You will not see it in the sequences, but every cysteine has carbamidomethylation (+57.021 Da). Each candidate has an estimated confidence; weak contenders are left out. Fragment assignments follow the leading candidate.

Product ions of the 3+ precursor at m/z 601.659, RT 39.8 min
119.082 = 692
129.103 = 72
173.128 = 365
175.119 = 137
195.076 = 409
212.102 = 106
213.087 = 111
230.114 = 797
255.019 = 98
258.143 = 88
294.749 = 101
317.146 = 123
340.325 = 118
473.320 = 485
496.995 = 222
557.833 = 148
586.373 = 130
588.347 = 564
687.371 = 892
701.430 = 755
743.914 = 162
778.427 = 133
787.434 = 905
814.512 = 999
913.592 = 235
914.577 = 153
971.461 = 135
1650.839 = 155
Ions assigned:
814.51,y7
787.43,y15(2+)
687.37,y13(2+)
230.11,b2
701.43,y6
588.35,y5
473.32,y4
743.91,y14(2+)
557.83,y10(2+)
175.12,y1
778.43,y15-H2O(2+)
317.15,b3
213.09,b2-NH3
212.10,b2-H2O
258.14,int SLG
Peptide: TQSLGSN[Deamidated]NSVILDGLKR
Confidence in the match: 95%
Modifications: deamidation on N7
Chemical formula: C75H131N23O28
Calculated mass: 1801.9534 Da
Intensity explained: 69%
Bonds covered: 9 of 16
Protein match: Storkhead-box protein 1 (STOX1, Q6ZVD7)
Position in protein: 942-958
Precursor neutral mass: 1801.955 Da

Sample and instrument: The biological material was derived from Homo sapiens. The protease used was trypsin. Fragmentation used: HCD.